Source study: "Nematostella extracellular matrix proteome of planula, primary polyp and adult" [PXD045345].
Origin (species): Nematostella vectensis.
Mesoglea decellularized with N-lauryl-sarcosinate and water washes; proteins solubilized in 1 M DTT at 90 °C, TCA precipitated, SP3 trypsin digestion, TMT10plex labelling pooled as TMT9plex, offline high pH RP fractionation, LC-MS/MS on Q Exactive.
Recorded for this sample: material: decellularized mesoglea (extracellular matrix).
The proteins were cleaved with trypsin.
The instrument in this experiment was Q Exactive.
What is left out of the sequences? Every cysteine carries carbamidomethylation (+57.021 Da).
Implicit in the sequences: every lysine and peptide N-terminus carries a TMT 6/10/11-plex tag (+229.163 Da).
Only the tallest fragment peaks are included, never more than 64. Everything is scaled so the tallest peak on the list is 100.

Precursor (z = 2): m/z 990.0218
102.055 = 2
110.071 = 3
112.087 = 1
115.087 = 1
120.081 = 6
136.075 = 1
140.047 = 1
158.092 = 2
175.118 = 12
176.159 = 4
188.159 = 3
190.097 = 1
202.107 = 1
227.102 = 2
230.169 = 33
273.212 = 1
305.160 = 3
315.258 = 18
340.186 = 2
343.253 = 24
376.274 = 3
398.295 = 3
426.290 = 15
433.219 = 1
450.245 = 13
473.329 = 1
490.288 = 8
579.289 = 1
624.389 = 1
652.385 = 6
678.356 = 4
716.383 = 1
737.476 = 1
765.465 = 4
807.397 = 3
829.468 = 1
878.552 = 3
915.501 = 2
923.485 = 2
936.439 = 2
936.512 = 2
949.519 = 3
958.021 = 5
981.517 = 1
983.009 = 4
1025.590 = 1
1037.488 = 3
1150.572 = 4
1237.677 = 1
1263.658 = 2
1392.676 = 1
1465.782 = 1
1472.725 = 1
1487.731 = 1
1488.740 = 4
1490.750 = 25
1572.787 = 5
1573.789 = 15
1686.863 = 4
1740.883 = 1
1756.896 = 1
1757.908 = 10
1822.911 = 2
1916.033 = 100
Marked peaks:
| m/z | ion |
|---|---|
| 175.118 | y1 |
| 450.245 | y4 |
| 579.289 | y5 |
| 678.356 | y6 |
| 807.397 | y7 |
| 936.439 | y8 |
| 1037.488 | y9 |
| 1150.572 | y10 |
| 1263.658 | y11 |
| 343.253 | b1 |
| 490.288 | b2 |
| 716.383 | b4 |
| 829.468 | b5 |
| 158.092 | y1-17 |
| 305.160 | y2-17 |
| 433.219 | y4-17 |
| 1472.725 | y13-17 |
| 1572.787 | y14-64 |
| 426.290 | b2-64 |
| 652.385 | b4-64 |
| 765.465 | b5-64 |
| 878.552 | b6-64 |
| 1025.590 | b7-18 |
| 1237.677 | b9-64 |
| 315.258 | a1 |
| 958.021 | p-64^2 |
| 340.186 | internal-PEI |
| 102.055 | immonium E |
| 112.087 | immonium R-17 |
| 120.081 | immonium F |
| 230.169 | tag ion |
Candidate sequences:
1. LM[Oxidation]PEIITEEVEGAFR (0.99)
PTMs: oxidation on M2
Mass error: +0.3 ppm
Matched intensity: 47%
Bonds covered: 11 of 14
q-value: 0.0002
From protein: Dicer 1 (U3MHS9)
Species: Nematostella vectensis
Order taken from the database: P3-E4, G12-F14